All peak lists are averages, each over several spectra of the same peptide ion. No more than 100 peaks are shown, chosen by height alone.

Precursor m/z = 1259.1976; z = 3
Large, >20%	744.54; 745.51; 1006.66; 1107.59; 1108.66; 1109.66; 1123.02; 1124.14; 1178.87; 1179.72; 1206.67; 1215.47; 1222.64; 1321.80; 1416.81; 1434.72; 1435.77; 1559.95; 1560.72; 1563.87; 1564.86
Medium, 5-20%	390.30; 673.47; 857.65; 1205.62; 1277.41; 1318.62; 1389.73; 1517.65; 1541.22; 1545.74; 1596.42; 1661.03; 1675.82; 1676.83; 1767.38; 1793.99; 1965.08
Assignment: S(ph)TKEET(ph)FNNENDIEGNTEEIVDTFDALGLNEK
Confidence: less likely
Not ruled out: S(ph)T(ph)KEETFNNENDIEGNTEEIVDTFDALGLNEK [less likely]; ST(ph)KEET(ph)FNNENDIEGNTEEIVDTFDALGLNEK [less likely]
The site of the modification is ambiguous.
What each peak is (top candidate):
390.30 → y3
673.47 → y6
744.54 → y7
1006.66 → y9
1107.59 → y10
1222.64 → y11
1321.80 → y12
1434.72 → y13
1563.87 → y14
1793.99 → y16
1965.08 → y18
1277.41 → b21^2+
1205.62 → y11-NH3
1416.81 → y13-H2O
1545.74 → y14-H2O
1675.82 → y15-NH3
857.65 → b14-H3PO4^2+
1178.87 → b20-H3PO4^2+
1559.95 → b27-H3PO4^2+
745.51 → y7 13C
1108.66 → y10 13C
1435.77 → y13 13C
1564.86 → y14 13C
1676.83 → y15-NH3 13C

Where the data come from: This one is from Plasmodium falciparum. Which fragmentation method? CID. Expect fragment mass errors of up to 0.5 m/z.